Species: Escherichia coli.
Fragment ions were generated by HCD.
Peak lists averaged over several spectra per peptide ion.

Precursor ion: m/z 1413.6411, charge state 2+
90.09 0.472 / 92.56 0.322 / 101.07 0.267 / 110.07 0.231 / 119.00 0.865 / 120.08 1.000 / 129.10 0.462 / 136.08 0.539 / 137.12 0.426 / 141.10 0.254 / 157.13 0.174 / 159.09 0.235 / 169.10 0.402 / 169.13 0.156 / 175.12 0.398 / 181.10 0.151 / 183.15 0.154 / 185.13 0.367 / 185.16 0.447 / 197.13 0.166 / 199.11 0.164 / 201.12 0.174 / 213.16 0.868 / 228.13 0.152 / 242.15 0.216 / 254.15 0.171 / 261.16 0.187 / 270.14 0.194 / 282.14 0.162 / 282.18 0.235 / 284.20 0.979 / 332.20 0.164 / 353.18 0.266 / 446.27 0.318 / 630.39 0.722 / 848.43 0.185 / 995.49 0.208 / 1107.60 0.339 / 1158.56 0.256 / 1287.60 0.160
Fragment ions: y1 +R at 175.12 | y4 +GTI at 446.27 | y6 +AL at 630.39 | y8 +CD at 848.43 | y9 +F at 995.49 | y10 +Y at 1158.56 | y11 +E at 1287.60 | b2 +LV at 213.16 | b3 +A at 284.20 | a2 at 185.16 | int AL-CO at 157.13 | int AL at 185.13 | int ALG at 242.15 | int LF at 261.16 | int ALF at 332.20 | Imm-Q at 101.07 | Imm-F at 120.08 | Imm-Y at 136.08
Shortlist:
1. LVALFGC[Carbamidomethyl]GDQEDYAEYFCDALGTIR (high, 90%)
Modified residues: carbamidomethylation on C7
Formula: C125H184N30O41S2
Share of listed intensity explained: 55%
Bond coverage: 9 of 24
Species: Escherichia coli
Stretches of unproven order: L1-V2, L4-A14, C18-D19, A20-L21, G22-I24